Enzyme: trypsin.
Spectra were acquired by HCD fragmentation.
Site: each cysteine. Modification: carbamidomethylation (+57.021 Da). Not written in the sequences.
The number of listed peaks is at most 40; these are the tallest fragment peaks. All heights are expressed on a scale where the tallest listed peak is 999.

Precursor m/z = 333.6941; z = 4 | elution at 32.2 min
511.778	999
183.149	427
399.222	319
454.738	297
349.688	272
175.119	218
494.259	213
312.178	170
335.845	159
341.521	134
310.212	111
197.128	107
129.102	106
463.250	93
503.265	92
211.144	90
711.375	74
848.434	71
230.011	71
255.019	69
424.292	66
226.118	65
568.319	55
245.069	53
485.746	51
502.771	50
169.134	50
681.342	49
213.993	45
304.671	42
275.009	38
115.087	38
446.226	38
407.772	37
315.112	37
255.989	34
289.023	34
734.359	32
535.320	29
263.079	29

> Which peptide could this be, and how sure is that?
VPIPQVTREHR
Reliability: near certain, 99%
Next best: n/a

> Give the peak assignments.
  169.134 a2+
  175.119 y1+
  183.149 int. PI-CO
  197.128 b2+
  211.144 int. PI
  226.118 int. PQ
  310.212 b3+
  312.178 y2+
  341.521 y8+++
  349.688 y5++
  399.222 y6++
  454.738 y7-NH3++
  463.250 y7++
  502.771 y8-H2O++
  503.265 y8-NH3++
  511.778 y8++
  535.320 b5+
  568.319 y9++
  681.342 y5-NH3+
  711.375 int. PQVTRE